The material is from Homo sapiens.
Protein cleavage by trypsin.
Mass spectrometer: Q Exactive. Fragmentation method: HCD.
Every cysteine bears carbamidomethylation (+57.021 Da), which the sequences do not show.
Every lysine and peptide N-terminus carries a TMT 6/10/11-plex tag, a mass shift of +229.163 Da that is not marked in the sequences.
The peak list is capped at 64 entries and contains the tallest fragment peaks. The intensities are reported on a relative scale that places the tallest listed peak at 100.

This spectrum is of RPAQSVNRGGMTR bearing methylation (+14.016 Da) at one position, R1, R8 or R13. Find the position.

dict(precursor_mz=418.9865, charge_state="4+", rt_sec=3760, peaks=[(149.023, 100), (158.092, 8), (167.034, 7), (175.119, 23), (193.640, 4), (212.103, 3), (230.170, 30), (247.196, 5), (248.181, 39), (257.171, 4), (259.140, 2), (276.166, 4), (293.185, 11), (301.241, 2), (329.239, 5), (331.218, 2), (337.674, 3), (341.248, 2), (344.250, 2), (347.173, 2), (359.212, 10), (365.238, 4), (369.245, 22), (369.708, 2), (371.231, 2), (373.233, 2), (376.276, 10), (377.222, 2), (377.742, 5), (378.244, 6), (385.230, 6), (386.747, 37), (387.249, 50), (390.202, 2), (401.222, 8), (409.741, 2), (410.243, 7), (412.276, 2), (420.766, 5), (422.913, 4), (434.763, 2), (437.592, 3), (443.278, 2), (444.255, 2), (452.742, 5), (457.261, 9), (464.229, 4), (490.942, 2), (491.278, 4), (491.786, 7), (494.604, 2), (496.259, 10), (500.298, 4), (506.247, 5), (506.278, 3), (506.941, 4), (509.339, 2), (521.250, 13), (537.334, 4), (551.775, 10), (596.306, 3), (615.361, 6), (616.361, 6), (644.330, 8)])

Fits R8, not R13: y1 at 175.119, y2 at 276.166 and y5 at 521.250. For b7²⁺ at 491.786, y9²⁺ at 496.259 and y12²⁺ at 644.330, R8 gives a match and placement on R1 gives none. The modification is on R8: RPAQSVNR[+14.0157]GGMTR.

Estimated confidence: 0.90
Ion assignments: 158.092 = y1-NH3, 175.119 = y1, 193.640 = b1²⁺, 230.170 = cleaved tag, 259.140 = y2-NH3, 276.166 = y2, 337.674 = y6-NH3²⁺, 385.230 = b5²⁺, 422.913 = b10³⁺, 434.763 = b6²⁺, 452.742 = y8²⁺, 464.229 = y4, 491.786 = b7²⁺, 496.259 = y9²⁺, 521.250 = y5, 537.334 = b3-NH3, 551.775 = y10-NH3²⁺, 644.330 = y12²⁺